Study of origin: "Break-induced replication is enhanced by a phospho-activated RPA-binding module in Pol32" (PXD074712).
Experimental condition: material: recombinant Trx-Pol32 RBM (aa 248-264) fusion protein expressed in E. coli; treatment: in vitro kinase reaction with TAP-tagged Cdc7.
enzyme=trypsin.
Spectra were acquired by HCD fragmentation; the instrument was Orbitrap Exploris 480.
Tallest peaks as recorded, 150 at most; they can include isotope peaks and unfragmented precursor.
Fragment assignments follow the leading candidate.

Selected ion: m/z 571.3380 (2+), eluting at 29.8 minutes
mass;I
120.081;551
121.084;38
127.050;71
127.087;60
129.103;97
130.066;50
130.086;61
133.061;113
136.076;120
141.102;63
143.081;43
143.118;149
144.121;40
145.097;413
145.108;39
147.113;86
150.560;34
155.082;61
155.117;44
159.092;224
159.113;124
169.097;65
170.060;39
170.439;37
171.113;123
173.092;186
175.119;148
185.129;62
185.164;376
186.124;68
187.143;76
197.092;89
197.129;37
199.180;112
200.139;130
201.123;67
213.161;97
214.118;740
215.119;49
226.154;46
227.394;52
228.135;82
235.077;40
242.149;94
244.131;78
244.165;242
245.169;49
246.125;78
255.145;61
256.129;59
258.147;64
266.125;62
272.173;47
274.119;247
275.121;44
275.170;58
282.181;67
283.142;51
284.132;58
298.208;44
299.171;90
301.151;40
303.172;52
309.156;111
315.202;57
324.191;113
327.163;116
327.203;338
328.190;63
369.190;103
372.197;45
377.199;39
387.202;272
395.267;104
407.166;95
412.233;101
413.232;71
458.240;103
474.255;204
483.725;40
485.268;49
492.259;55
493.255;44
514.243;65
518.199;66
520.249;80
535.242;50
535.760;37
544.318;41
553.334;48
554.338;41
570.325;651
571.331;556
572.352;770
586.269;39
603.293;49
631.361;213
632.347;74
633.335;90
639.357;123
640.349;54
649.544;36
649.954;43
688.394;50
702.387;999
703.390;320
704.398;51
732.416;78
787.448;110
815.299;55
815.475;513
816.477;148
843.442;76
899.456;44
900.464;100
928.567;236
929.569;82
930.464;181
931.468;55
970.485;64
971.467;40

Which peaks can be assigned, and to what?
y_1 +R	175.119
y_2 +Q	303.172
y_4 +QI	544.318
y_5 +S	631.361
y_6 +A	702.387
y_7 +I	815.475
y_8 +L	928.567
b_2 +VN	214.118
b_3 +L	327.203
b_2-NH3	197.092
a_2	186.124
y_6 M+1	703.390
y_6 M+2	704.398
y_7 M+1	816.477
y_8 M+1	929.569

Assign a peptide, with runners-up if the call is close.
- VNLIASQIQR [99%]

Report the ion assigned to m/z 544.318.
The ion y_4 accounts for m/z 544.318: the last 4 residues (QIQR), charge 1+.